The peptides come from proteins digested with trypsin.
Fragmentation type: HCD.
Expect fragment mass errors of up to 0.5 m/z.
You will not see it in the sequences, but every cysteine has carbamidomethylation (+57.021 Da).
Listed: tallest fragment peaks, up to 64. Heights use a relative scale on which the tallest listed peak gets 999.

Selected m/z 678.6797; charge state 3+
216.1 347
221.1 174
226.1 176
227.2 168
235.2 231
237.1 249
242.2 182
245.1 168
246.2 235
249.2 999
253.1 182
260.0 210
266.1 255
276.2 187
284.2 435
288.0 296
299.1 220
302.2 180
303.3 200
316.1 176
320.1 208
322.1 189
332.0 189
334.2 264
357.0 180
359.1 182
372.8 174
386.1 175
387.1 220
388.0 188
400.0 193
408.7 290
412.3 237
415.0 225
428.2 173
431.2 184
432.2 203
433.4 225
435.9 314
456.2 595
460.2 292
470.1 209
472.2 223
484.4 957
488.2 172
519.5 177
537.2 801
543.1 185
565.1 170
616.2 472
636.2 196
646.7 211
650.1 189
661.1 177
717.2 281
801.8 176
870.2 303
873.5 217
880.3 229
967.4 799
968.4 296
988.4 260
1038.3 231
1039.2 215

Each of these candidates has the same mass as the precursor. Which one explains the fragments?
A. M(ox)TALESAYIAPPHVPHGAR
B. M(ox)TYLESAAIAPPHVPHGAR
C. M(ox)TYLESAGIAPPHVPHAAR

A (M(ox)TALESAYIAPPHVPHGAR). Matched fragment ions of the b and y series: 16 for A, 14 for B and 6 for C.

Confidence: 0.98
What each peak is:
221.1  a2 or y4 2+
246.2  y2
249.2  b2
303.3  y3
320.1  b3
435.9  y8 2+
484.4  y9 2+
537.2  y5
636.2  y6
870.2  y8
967.4  y9
968.4  y9 iso1